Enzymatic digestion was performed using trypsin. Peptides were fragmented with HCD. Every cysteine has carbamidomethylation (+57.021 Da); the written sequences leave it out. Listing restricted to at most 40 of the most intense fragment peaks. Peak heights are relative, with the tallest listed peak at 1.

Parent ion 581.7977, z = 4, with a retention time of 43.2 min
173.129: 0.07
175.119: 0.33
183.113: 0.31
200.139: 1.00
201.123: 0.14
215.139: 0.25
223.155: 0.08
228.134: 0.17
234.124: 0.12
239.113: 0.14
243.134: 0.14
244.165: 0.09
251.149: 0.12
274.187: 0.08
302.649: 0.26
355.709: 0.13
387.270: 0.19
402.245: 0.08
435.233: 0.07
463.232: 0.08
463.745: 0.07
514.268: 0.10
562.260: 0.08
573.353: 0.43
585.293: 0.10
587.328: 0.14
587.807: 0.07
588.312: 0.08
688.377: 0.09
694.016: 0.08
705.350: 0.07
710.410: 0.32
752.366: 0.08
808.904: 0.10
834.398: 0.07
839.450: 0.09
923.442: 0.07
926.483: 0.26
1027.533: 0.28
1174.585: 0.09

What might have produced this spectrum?
NIELTHLEEAFTSEHWIVR - 99%

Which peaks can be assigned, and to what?
175.119 is y1 | 200.139 is a2 | 215.139 is internal LT | 223.155 is internal HL-CO | 228.134 is b2 | 239.113 is internal TH | 243.134 is internal IE | 251.149 is internal HL | 274.187 is y2 | 355.709 is y5++ | 387.270 is y3 | 463.745 is y7++ | 514.268 is y8++ | 573.353 is y4 | 585.293 is y14+++ | 587.807 is y9++ | 588.312 is y9++ isotope | 710.410 is y5 | 752.366 is y12++ | 808.904 is y13++ | 839.450 is y6 | 926.483 is y7 | 1027.533 is y8

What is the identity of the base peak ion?
m/z: 200.139 | Ion: a2 | Description: the first 2 residues (NI), charge 1+, minus CO